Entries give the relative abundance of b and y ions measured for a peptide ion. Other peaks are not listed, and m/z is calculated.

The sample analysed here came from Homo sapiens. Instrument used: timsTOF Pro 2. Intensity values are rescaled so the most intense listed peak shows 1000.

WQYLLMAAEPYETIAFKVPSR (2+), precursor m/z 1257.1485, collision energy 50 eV
(458.272 1000) [y4]
(478.208 866) [b3]
(591.293 507) [b4]
(1310.710 149) [y11]
(1407.763 149) [y12]
(1607.843 149) [y14]

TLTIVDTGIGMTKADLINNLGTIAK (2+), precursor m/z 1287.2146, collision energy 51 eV
(429.271 1000) [b4]
(528.339 360) [b5]
(643.366 280) [b6]
(830.473 147) [y8]
(914.519 160) [b9]
(971.541 653) [b10]
(1056.641 400) [y10]
(1171.668 147) [y11]
(1203.629 573) [b12]
(1331.724 133) [b13]
(1402.761 147) [b14]
(1659.910 440) [y16]

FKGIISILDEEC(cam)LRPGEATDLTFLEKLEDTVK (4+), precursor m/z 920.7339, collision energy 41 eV
(276.171 284) [b2]
(333.192 1000) [b3]
(347.229 284) [y3]
(446.276 505) [b4]
(462.256 105) [y4]
(481.264 653) [y8++]
(537.806 663) [y9++]
(558.819 547) [b10++]
(559.360 347) [b5]
(611.340 558) [y10++]
(646.392 347) [b6]
(661.864 126) [y11++]
(704.383 631) [y6]
(759.476 421) [b7]
(759.897 579) [b13++]
(861.962 316) [y15++]
(961.520 263) [y8]
(1003.520 274) [y18++]
(1074.604 432) [y9]
(1081.571 221) [y19++]
(1123.062 421) [b20++]
(1179.604 263) [b21++]
(1230.128 242) [b22++]
(1282.649 116) [y22++]
(1303.662 105) [b23++]
(1322.720 526) [y11]
(1404.684 305) [y24++]
(1405.703 400) [b12]
(1424.725 232) [b25++]
(1461.226 137) [y25++]

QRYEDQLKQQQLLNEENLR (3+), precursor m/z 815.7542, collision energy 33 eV
(402.246 331) [y3]
(531.289 1000) [y4]
(774.374 266) [y6]
(877.481 81) [y14++]
(887.458 403) [y7]
(1061.537 81) [b8]
(1128.601 97) [y9]

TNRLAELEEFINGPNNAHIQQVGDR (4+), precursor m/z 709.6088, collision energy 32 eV
(343.185 237) [b6++]
(347.167 263) [y3]
(372.199 333) [b3]
(446.236 579) [y4]
(464.248 307) [b8++]
(512.270 825) [y9++]
(528.770 693) [b9++]
(556.320 96) [b5]
(574.294 281) [y5]
(602.304 228) [b10++]
(626.313 526) [y11++]
(674.839 763) [y12++]
(685.363 438) [b6]
(702.353 202) [y6]
(703.350 1000) [y13++]
(760.372 781) [y14++]
(798.447 930) [b7]
(815.437 96) [y7]
(816.914 351) [y15++]
(890.448 640) [y16++]
(927.489 184) [b8]
(952.496 438) [y8]
(1010.995 368) [b18++]
(1023.533 114) [y9]
(1056.532 667) [b9]
(1137.576 535) [y10]
(1203.600 710) [b10]
(1316.684 386) [b11]

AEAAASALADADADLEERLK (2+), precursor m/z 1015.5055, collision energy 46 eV
(260.197 1000) [y2]
(343.161 592) [b4]
(685.352 755) [b8]
(1159.595 510) [y10]
(1345.659 837) [y12]

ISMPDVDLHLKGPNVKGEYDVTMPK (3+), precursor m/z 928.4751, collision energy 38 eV
(244.166 1000) [y2]
(544.244 400) [b5]
(758.339 231) [b7]
(767.882 815) [y14++]
(831.930 908) [y15++]
(957.001 431) [y17++]
(1013.543 154) [y18++]
(1039.476 338) [y9]
(1105.052 231) [b20++]
(1226.631 323) [y22++]
(1319.156 154) [b24++]
(1380.683 154) [y12]

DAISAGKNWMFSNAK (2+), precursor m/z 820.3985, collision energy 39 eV
(419.225 420) [y4]
(515.246 200) [b6]
(566.293 860) [y5]
(697.334 1000) [y6]
(757.384 940) [b8]
(997.456 720) [y8]
(1182.572 1000) [y10]
(1253.609 440) [y11]
(1340.642 460) [y12]

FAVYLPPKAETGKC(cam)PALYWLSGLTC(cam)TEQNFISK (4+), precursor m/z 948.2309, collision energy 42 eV
(219.113 708) [b2]
(234.145 241) [y2]
(318.181 299) [b3]
(347.229 321) [y3]
(481.245 372) [b4]
(483.748 161) [y8++]
(494.287 73) [b9++]
(494.297 190) [y4]
(563.763 358) [y9++]
(594.329 767) [b5]
(608.340 482) [y5]
(614.287 365) [y10++]
(670.829 453) [y11++]
(691.381 146) [b6]
(701.890 80) [b13++]
(736.399 547) [y6]
(742.856 511) [y13++]
(788.434 190) [b7]
(865.441 467) [y7]
(922.492 358) [b17++]
(966.489 241) [y8]
(1004.024 1000) [b18++]
(1097.064 350) [b19++]
(1126.520 161) [y9]
(1153.606 453) [b20++]
(1225.632 328) [b22++]
(1227.567 489) [y10]
(1282.175 80) [b23++]
(1287.130 73) [y22++]
(1332.698 146) [b24++]
(1397.673 146) [y12]
(1402.773 372) [b13]
(1463.238 73) [b26++]
(1484.705 307) [y13]

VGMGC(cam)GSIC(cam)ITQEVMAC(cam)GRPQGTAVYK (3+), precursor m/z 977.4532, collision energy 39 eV
(288.138 741) [b3]
(310.176 190) [y2]
(345.159 276) [b4]
(480.282 552) [y4]
(505.190 224) [b5]
(618.811 241) [y11++]
(638.351 379) [y6]
(649.243 828) [b7]
(769.384 396) [y14++]
(897.935 586) [y16++]
(922.358 1000) [b9]
(948.459 431) [y17++]
(1005.001 845) [y18++]
(1076.585 172) [y10]
(1085.016 811) [y19++]
(1136.490 552) [b11]
(1141.558 448) [y20++]
(1185.074 500) [y21++]
(1213.585 741) [y22++]
(1293.600 569) [y23++]
(1307.652 379) [y12]
(1322.111 466) [y24++]
(1392.623 431) [b26++]

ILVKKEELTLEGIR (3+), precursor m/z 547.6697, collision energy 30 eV
(227.175 117) [b2]
(288.203 136) [y2]
(294.179 207) [y5++]
(326.244 114) [b3]
(344.703 256) [y6++]
(345.224 392) [y3]
(420.763 191) [b7++]
(474.267 895) [y4]
(477.305 127) [b8++]
(527.829 167) [b9++]
(582.434 173) [b5]
(584.371 188) [b10++]
(587.351 747) [y5]
(594.335 401) [y10++]
(658.383 441) [y11++]
(688.399 1000) [y6]
(707.917 488) [y12++]
(711.476 127) [b6]
(764.459 170) [y13++]
(801.483 262) [y7]
(840.519 343) [b7]
(930.525 302) [y8]
(1054.651 65) [b9]
(1059.568 349) [y9]
(1187.663 284) [y10]
(1315.758 80) [y11]
(1353.799 86) [b12]